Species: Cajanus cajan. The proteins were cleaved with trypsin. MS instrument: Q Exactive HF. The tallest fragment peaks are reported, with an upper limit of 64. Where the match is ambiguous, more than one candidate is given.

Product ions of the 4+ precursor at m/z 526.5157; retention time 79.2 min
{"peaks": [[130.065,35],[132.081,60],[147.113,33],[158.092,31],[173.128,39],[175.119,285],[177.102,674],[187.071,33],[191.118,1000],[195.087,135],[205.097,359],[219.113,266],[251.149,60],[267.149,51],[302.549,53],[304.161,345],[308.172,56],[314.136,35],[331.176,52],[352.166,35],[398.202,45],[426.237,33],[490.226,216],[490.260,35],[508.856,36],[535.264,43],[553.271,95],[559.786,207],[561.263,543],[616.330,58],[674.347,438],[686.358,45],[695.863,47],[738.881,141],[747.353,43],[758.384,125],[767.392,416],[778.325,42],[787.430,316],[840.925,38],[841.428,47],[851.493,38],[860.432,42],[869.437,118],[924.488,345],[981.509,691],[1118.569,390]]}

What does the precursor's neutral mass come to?
Computed: 2102.034 Da. Method: (m/z − 1.00728) × 4.

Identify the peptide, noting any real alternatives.
AFFGFGSGTLHGHLLAGEER
Reliability: 99%

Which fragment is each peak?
{"158.092": "y1-NH3", "175.119": "y1", "177.102": "internal-FG-CO", "187.071": "internal-GE", "191.118": "a2", "195.087": "internal-HG", "205.097": "internal-FG", "219.113": "b2", "251.149": "internal-LH", "304.161": "y2", "308.172": "internal-LHG", "352.166": "internal-FFG", "490.226": "y4", "559.786": "y10²⁺", "561.263": "y5", "616.330": "y11²⁺", "674.347": "y6", "686.358": "y13-H2O²⁺", "738.881": "y14²⁺", "758.384": "y15-H2O²⁺", "767.392": "y15²⁺", "787.430": "y7", "840.925": "y16²⁺", "841.428": "y16²⁺+i", "860.432": "y17-H2O²⁺", "869.437": "y17²⁺", "924.488": "y8", "981.509": "y9", "1118.569": "y10"}

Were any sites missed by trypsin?
No missed cleavages.